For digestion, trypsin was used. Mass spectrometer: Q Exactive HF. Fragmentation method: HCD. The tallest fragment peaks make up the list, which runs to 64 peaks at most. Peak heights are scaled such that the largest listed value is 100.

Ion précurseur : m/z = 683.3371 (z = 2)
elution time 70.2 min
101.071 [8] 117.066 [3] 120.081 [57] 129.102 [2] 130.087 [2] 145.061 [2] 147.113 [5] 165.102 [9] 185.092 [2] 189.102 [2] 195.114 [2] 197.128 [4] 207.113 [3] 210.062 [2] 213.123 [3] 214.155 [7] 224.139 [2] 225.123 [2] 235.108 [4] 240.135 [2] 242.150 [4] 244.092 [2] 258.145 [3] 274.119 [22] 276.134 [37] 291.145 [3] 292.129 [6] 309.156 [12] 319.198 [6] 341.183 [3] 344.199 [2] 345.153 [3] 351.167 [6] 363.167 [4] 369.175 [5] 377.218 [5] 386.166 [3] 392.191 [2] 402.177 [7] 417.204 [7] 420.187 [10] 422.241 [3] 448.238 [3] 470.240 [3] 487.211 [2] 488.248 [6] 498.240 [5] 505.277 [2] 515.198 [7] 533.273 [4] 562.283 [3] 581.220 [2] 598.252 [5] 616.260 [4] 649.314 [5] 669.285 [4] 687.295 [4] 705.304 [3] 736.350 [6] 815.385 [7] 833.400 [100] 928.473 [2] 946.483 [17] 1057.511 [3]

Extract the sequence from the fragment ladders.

The precursor ion at m/z 683.3371 carries charge 2+, so its neutral mass is 1364.660 Da.

y series read C-terminus first; origin at water plus a proton (19.018):
y1 147.113: +128.095 = K
y3 319.198: +172.085 = a gap (could be A + T, in either order)
y4 448.238: +129.040 = E
y5 562.283: +114.045 = N
y6 649.314: +87.031 = S
y7 736.350: +87.036 = S
y8 833.400: +97.050 = P
y9 946.483: +113.083 = L/I
Whole peptide (MH+) minus the last y ion: 419.18 = an unresolved gap

b series, reading in from the N-terminus, initial value a proton (1.007):
b2 145.061: +144.054 = a gap (could be G + S, in either order)
b3 292.129: +147.068 = F
b4 420.187: +128.058 = Q
b5 533.273: +113.086 = L/I

Sequence with mass gaps: {144.054}FQLPSSNE{172.085}K. I and L are not distinguished.

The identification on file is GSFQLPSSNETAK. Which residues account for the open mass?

- GS: calculated 144.053, observed 144.054
- TA: calculated 172.085, observed 172.085
Total: 1364.657 Da calculated, 1364.660 Da from the precursor.

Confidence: 0.99
Ion assignments: 147.113 y1 +K | 319.198 y3 +TA | 448.238 y4 +E | 562.283 y5 +N | 649.314 y6 +S | 736.350 y7 +S | 833.400 y8 +P | 417.204 y8 2+ | 946.483 y9 +L | 145.061 b2 +GS | 292.129 b3 +F | 420.187 b4 +Q | 533.273 b5 +L | 129.102 y1-H2O | 130.087 y1-NH3 | 815.385 y8-H2O | 928.473 y9-H2O | 1057.511 y10-NH3 | 274.119 b3-H2O | 402.177 b4-H2O | 117.066 a2 | 392.191 a4 | 505.277 a5 | 185.092 internal PS | 207.113 internal SF-CO | 214.155 internal QL-CO | 235.108 internal SF | 242.150 internal QL | 244.092 internal NE | 276.134 internal FQ | 345.153 internal SFQ-H2O | 363.167 internal SFQ | 386.166 internal PSSN | 616.260 internal PSSNET | 101.071 immonium Q | 120.081 immonium F